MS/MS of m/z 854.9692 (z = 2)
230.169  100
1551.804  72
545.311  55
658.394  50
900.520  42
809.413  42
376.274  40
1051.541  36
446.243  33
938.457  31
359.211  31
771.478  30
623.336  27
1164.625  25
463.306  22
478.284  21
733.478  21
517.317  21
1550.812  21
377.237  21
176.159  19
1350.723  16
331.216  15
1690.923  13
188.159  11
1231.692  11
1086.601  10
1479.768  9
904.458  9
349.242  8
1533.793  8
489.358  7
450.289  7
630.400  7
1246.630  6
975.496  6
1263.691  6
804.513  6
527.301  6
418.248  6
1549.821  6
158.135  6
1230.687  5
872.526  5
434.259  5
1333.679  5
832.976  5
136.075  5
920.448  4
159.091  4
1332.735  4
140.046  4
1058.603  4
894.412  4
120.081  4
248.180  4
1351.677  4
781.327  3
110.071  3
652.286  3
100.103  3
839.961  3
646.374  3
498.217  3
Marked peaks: [(230.169, "whole tag"), (545.311, "b3"), (658.394, "b4"), (900.520, "b6"), (809.413, "y4"), (376.274, "y1"), (1051.541, "y6"), (446.243, "b2"), (938.457, "y5"), (359.211, "b1"), (771.478, "b5"), (623.336, "y3"), (1164.625, "y7"), (463.306, "y2"), (517.317, "a3"), (1350.723, "y9"), (331.216, "a1"), (1086.601, "b7"), (630.400, "a4"), (1246.630, "b8"), (1263.691, "y8"), (527.301, "b3-H2O"), (418.248, "a2"), (872.526, "a6"), (920.448, "y5-H2O"), (159.091, "Imm-W"), (1058.603, "a7")]
Best candidate: [+229.1629]-ESVILEWC[+57.0215]SK[+229.1629]
Certainty: firm
Modified residues: a TMT 6/10/11-plex tag on the N-terminus, carbamidomethylation on C8 and a TMT 6/10/11-plex tag on K10; Molecular formula: C71[13C]8H127N15[15N]2O22S; Mass error: -1.9 ppm; Matched intensity: 66%; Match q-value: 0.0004; Source protein: 5'-nucleotidase (NEMVEDRAFT_v1g243427, A7S7S9); Organism: Nematostella vectensis; Precursor neutral mass: 1707.924 Da; Stretches of unproven order: none

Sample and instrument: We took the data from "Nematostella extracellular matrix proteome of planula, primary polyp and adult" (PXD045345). The sample material stems from Nematostella vectensis. Digest: trypsin. The peptides were measured on Q Exactive.